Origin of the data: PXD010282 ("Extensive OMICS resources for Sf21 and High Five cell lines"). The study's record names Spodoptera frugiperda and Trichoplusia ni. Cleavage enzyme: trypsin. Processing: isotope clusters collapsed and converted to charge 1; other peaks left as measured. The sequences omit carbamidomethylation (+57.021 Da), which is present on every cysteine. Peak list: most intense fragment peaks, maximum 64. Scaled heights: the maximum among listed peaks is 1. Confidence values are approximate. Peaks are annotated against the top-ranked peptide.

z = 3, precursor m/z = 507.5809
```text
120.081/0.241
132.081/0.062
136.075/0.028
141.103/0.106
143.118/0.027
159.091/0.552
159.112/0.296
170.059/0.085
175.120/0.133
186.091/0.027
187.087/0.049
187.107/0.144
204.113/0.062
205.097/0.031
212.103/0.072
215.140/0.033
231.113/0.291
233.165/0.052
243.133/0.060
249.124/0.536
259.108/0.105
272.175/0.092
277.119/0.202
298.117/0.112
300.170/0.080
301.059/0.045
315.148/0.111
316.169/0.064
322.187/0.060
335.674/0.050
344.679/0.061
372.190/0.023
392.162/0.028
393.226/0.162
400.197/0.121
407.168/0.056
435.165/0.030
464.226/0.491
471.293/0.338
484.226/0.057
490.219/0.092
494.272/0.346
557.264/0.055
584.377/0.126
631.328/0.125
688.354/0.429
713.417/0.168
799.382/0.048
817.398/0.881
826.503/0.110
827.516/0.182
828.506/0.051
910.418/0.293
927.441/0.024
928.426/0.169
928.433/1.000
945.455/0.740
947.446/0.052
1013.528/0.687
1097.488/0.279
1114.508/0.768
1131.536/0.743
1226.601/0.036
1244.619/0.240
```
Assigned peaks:
- 120.081: immonium F
- 159.091: immonium W
- 175.120: y1
- 249.124: a2
- 259.108: b2-H2O
- 272.175: internal-LW-CO
- 277.119: b2
- 300.170: internal-LW
- 315.148: internal-WQ
- 316.169: y5++
- 322.187: y2
- 335.674: y6-H2O++
- 344.679: y6++
- 372.190: b3-H2O
- 393.226: y3
- 400.197: y7-H2O++
- 464.226: y8-H2O++
- 494.272: y4
- 557.264: y9-H2O++
- 631.328: y5
- 688.354: y6
- 799.382: y7-H2O
- 817.398: y7
- 927.441: y8-H2O
- 928.426: y8-NH3
- 945.455: y8
- 1114.508: y9-NH3
- 1131.536: y9
- 1226.601: y10-H2O
- 1244.619: y10
Sequences that fit: {"EFLWQEGHTAFR": "99%"}
Chemical formula: C71H97N19O19
Theoretical neutral mass: 1519.7208 Da
Mass error: +0.0 ppm
Bonds covered: 10 of 11
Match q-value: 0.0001
Neutral mass: 1519.721 Da